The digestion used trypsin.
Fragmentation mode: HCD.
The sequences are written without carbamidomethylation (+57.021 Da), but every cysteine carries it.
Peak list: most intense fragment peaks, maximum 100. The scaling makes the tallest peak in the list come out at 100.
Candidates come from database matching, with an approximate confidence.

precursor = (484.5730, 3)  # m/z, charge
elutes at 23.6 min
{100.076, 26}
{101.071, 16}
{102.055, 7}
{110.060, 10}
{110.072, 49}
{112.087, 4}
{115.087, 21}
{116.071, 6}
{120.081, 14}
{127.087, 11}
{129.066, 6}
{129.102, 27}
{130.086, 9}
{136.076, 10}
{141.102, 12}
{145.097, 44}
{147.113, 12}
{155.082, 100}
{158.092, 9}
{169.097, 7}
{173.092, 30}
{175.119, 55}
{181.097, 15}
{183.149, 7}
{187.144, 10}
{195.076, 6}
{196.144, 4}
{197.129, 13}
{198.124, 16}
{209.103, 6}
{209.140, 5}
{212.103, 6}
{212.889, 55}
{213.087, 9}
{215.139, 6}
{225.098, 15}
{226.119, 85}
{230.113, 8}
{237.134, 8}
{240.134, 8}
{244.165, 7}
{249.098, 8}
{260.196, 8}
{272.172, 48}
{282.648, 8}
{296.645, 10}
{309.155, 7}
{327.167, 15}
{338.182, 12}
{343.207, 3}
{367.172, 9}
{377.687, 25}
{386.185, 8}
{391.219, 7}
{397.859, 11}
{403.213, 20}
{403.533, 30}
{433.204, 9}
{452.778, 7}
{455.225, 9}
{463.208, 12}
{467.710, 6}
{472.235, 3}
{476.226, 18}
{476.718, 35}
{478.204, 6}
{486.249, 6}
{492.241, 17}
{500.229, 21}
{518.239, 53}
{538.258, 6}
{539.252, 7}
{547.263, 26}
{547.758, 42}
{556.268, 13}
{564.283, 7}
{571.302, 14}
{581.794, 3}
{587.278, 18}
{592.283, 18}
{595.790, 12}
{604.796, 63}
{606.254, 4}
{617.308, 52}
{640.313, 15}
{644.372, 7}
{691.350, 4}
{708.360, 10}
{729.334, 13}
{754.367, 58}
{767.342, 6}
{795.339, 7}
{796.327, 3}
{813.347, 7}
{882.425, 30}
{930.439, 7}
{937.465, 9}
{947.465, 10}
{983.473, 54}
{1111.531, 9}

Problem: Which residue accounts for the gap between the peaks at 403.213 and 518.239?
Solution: The peaks are 115.026 apart, matching serine (S) with formylation with residue mass 115.027.

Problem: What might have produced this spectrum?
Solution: ATAPQTQHVS[Formyl]PMR [0.90]

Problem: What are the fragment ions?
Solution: 101.071 = imm. Q | 110.072 = imm. H | 112.087 = imm. R-NH3 | 141.102 = internal-AP-CO | 145.097 = a2 | 155.082 = b2-H2O | 158.092 = y1-NH3 | 169.097 = internal-AP | 173.092 = b2 | 175.119 = y1 | 195.076 = internal-S[Formyl]P-H2O | 209.140 = internal-HV-CO | 212.103 = internal-QT-H2O | 213.087 = internal-S[Formyl]P | 226.119 = b3-H2O | 230.113 = internal-QT | 237.134 = internal-HV | 309.155 = y5++ | 327.167 = internal-PQT | 367.172 = internal-TQH | 377.687 = y6++ | 386.185 = y3-NH3 | 403.213 = y3 | 403.533 = y10+++ | 433.204 = y7-NH3++ | 455.225 = internal-PQTQ | 492.241 = y8++ | 500.229 = y4-H2O | 518.239 = y4 | 547.263 = y9-H2O++ | 547.758 = y9-NH3++ | 556.268 = y9++ | 592.283 = internal-PQTQH | 595.790 = y10-H2O++ | 604.796 = y10++ | 617.308 = y5 | 640.313 = y11++ | 691.350 = internal-PQTQHV | 754.367 = y6 | 882.425 = y7 | 983.473 = y8 | 1111.531 = y9